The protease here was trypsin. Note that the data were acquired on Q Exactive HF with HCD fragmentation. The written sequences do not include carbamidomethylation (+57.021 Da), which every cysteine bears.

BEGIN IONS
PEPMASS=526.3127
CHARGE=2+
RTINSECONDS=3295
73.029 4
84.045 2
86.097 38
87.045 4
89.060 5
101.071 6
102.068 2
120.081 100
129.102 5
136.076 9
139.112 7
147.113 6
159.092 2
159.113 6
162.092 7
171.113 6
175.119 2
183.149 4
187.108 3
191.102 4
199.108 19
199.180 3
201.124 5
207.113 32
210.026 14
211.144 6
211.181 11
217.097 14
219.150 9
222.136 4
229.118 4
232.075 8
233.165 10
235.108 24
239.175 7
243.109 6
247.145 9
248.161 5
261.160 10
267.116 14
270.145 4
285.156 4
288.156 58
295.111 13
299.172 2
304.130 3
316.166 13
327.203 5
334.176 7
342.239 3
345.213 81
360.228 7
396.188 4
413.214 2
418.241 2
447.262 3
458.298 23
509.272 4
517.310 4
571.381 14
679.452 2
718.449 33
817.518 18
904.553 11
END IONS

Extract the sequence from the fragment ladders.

In neutral form, the 2+ precursor at m/z 526.3127 has a mass of 1050.611 Da.

We read the y series from the C-terminus, starting from water plus a proton (19.018):
y1 147.113: +128.095 = K
y2 248.161: +101.048 = T
y3 345.213: +97.052 = P
y4 458.298: +113.085 = L/I
y5 571.381: +113.083 = L/I
y6 718.449: +147.068 = F
y7 817.518: +99.069 = V
y8 904.553: +87.035 = S
The gap from the last y ion to the whole peptide (MH+) is 147.07, which corresponds to F

b series | from N-terminus | start H+ (1.007):
b2 235.108: +234.101 = a gap that could be A + Y, or F + S, or H + P
b3 334.176: +99.068 = V

So the match is FSVFILPTK, and its mass works out to 1050.611 Da. The masses do not tell L from I, so that choice is not read from the ladders.

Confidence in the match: 99%
Peak assignments: F immonium = 120.081, y3 = 345.213, L/I immonium = 86.097, y6 = 718.449, a2 = 207.113, b2 = 235.108, y4 = 458.298, int. PT = 199.108, y7 = 817.518, y5 = 571.381, b2-H2O = 217.097, b3-H2O = 316.166, y8 = 904.553, int. FI-CO = 233.165, int. FI = 261.160, int. VF = 247.145, int. VF-CO = 219.150, int. VFI = 360.228, b3 = 334.176, y1 = 147.113, int. PT-CO = 171.113, int. LP = 211.144, int. SV-CO = 159.113, y1-H2O = 129.102, y3-H2O = 327.203, y2 = 248.161, int. LP-CO = 183.149, parent-H2O++ = 517.310, int. SV = 187.108, int. SVFI = 447.262